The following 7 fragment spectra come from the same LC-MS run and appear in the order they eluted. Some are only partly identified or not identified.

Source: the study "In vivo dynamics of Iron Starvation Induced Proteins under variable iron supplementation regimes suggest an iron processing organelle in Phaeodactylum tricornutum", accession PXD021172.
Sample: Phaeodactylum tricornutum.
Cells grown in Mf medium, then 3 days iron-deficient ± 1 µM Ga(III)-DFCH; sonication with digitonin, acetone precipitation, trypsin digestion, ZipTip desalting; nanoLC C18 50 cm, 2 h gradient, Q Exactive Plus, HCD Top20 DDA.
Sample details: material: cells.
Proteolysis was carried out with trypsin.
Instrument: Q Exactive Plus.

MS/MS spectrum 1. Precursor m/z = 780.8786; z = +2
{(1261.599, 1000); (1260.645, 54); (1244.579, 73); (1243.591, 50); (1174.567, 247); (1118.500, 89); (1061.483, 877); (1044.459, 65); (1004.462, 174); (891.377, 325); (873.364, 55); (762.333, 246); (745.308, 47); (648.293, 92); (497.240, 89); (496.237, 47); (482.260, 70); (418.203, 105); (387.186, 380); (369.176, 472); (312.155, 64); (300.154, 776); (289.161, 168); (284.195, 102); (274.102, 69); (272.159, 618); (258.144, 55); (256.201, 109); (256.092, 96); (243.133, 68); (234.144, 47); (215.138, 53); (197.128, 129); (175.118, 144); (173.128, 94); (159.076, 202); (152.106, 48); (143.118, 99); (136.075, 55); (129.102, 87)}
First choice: LE[Carbamidomethyl]SIGLENTEENR 35% / [Carbamidomethyl]-LESIGLENTEENR 35%
What each peak is, assuming the first:
- y1, 175.118
- y2, 289.161
- y3, 418.203
- y5, 648.293
- y6, 762.333
- y7, 891.377
- y8, 1004.462
- y9, 1061.483
- y10, 1174.567
- y11, 1261.599
- b2, 300.154
- b3, 387.186
- y6-17, 745.308
- y7-18, 873.364
- y9-17, 1044.459
- y11-18, 1243.591
- y11-17, 1244.579
- b3-18, 369.176
- b4-18, 482.260
- a2, 272.159
- int LE-28, 215.138
- int LE, 243.133
- int E[Carbamidomethyl]S-18, 256.092
- int SIG, 258.144
- int E[Carbamidomethyl]S, 274.102
- int IGL, 284.195

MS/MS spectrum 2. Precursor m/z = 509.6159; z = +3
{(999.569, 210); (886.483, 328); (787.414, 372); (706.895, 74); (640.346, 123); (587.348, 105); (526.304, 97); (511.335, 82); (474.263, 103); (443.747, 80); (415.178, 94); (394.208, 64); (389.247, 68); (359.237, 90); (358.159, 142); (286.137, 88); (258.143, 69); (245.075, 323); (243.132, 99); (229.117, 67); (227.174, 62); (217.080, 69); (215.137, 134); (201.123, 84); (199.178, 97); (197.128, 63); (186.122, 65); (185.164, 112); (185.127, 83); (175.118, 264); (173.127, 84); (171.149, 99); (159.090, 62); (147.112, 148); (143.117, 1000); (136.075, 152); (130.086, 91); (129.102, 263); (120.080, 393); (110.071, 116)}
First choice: [Carbamidomethyl]-IDEIIVFNHLTR 35% / ID[Carbamidomethyl]EIIVFNHLTR 20% / IDE[Carbamidomethyl]IIVFNHLTR 15%
What each peak is, assuming the first:
- y1, 175.118
- y3, 389.247
- y4, 526.304
- y5, 640.346
- y6, 787.414
- y6(2+), 394.208
- y7, 886.483
- y7(2+), 443.747
- y8, 999.569
- b2, 286.137
- b3, 415.178
- y3-18(2+), 186.122
- a1, 143.117
- a2, 258.143
- int LT-18, 197.128
- int II-28, 199.178
- int LT, 215.137
- int DE-28, 217.080
- int II, 227.174
- int EI, 243.132
- int DE, 245.075
- int DEI, 358.159
- int IVFN, 474.263
- imm. H, 110.071
- imm. F, 120.080

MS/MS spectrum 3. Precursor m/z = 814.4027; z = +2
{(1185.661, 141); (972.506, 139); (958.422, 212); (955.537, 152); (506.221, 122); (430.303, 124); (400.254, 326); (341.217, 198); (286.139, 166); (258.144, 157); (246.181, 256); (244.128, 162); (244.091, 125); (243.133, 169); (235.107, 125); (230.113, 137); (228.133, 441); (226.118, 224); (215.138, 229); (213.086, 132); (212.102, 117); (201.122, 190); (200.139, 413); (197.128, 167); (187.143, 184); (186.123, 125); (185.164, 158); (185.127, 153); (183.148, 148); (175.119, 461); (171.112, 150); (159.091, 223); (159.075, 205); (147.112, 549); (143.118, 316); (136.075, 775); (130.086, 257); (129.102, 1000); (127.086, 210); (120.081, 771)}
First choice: KDFDGQDLYDALVK with an M+1 precursor 80%
What each peak is:
- y1, 147.112
- y2, 246.181
- y4, 430.303
- b2, 244.128
- b4, 506.221
- y1-18, 129.102
- y1-17, 130.086
- b2-18, 226.118
- imm. F, 120.081
- imm. Y, 136.075

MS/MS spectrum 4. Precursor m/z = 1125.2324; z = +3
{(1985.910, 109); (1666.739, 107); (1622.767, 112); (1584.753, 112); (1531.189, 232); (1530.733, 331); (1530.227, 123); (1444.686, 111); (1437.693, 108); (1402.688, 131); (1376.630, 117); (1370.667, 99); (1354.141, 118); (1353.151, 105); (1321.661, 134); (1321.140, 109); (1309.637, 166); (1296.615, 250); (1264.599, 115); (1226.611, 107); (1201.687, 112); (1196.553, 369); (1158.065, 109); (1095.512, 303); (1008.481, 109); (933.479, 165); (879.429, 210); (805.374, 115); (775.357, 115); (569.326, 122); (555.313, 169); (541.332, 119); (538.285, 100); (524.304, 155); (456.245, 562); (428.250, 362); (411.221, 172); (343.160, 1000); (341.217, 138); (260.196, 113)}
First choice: LDNLIVLYDANEVTLDKM[Oxidation]AEYTQSEDIIK with an M+1 precursor 90%
Backbone bonds with an ion: 7 of 28
Protein's organism: Phaeodactylum tricornutum
Residues whose order the peaks leave open: L1-N3, L7-M18, A19-Y21, T22-I27, I28-K29
What each peak is:
- y2, 260.196
- y8, 933.479
- y11, 1296.615
- y23(2+), 1353.151
- y24(2+), 1402.688
- b3, 343.160
- b4, 456.245
- b5, 569.326
- y23-64(2+), 1321.140
- a4, 428.250
- a5, 541.332
- int NLI, 341.217

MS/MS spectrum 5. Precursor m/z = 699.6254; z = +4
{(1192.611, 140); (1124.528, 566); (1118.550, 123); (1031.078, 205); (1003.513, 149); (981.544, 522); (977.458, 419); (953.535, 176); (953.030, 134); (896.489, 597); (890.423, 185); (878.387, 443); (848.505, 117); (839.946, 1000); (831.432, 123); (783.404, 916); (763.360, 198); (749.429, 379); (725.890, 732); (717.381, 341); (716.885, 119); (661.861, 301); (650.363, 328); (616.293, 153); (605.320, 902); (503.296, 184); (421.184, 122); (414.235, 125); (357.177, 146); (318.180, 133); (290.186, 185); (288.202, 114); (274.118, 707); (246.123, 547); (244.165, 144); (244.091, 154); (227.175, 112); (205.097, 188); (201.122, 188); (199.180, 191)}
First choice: FGLSAEEVGLLLDQLPSHEVELSRR with an M+1 precursor 90%
Backbone bonds with an ion: 11 of 24
Protein's organism: Phaeodactylum tricornutum
Residues whose order the peaks leave open: F1-G2, S4-E7, P16-R25
What each peak is:
- y10(2+), 605.320
- y11(2+), 661.861
- y12(2+), 725.890
- y13(2+), 783.404
- y14(2+), 839.946
- y15(2+), 896.489
- y16(2+), 953.030
- y17(2+), 981.544
- y18(2+), 1031.078
- b2, 205.097
- b3, 318.180
- b9, 890.423
- b10, 1003.513
- y10-17, 1192.611
- y12-18(2+), 716.885
- y12-17(2+), 717.381
- y14-17(2+), 831.432
- a3, 290.186
- int LL-28, 199.180
- int LS, 201.122
- int LL, 227.175
- int DQ, 244.091
- int LDQ, 357.177
- y16(2+) isotope, 953.535

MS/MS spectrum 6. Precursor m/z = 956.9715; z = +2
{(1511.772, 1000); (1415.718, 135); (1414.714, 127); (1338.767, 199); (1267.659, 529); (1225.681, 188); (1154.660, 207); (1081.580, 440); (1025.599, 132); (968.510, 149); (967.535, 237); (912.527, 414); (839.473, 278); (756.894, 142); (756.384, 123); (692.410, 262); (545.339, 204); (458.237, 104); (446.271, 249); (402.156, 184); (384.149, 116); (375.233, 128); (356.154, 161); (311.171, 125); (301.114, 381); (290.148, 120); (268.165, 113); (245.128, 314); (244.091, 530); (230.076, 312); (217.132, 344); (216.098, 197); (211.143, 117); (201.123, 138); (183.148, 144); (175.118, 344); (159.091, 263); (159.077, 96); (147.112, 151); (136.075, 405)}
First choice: [Carbamidomethyl]-ADGTPFWNQFFVASLR 55% / AD[Carbamidomethyl]GTPFWNQFFVASLR 20%
What each peak is, assuming the first:
- y1, 175.118
- y3, 375.233
- y4, 446.271
- y5, 545.339
- y6, 692.410
- y7, 839.473
- y8, 967.535
- y9, 1081.580
- y10, 1267.659
- y11, 1414.714
- y12, 1511.772
- y12(2+), 756.384
- b2, 244.091
- b3, 301.114
- b4, 402.156
- b4-18, 384.149
- a2, 216.098
- int GT, 159.077
- int SL, 201.123
- int PF-28, 217.132
- int PF, 245.128
- imm. W, 159.091
- y11 isotope, 1415.718

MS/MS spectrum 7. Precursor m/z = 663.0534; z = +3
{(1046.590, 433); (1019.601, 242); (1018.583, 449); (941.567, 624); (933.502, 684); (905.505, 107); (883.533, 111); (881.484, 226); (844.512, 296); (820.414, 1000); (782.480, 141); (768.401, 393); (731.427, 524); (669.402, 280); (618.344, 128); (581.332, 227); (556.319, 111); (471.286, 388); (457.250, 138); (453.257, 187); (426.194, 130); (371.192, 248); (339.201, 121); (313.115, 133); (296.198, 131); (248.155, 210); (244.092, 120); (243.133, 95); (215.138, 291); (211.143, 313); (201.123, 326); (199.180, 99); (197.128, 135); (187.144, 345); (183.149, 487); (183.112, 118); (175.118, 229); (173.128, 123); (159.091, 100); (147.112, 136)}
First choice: ITLVQQDLLPILEQITK + a sodium ion in place of a proton (+21.982 Da) (site open) 90%
Protein's organism: Phaeodactylum tricornutum
What each peak is:
- y1, 147.112
- y5, 618.344
- y6, 731.427
- y7, 844.512
- y8, 941.567
- y8(2+), 471.286
- b2, 215.138
- b7, 820.414
- b8, 933.502
- b9, 1046.590
- b2-18, 197.128
- a2, 187.144
- a8, 905.505
- a9, 1018.583
- int LP-28, 183.149
- int LP, 211.143
- int LE, 243.133
- int LEQ, 371.192
- int PILEQ, 581.332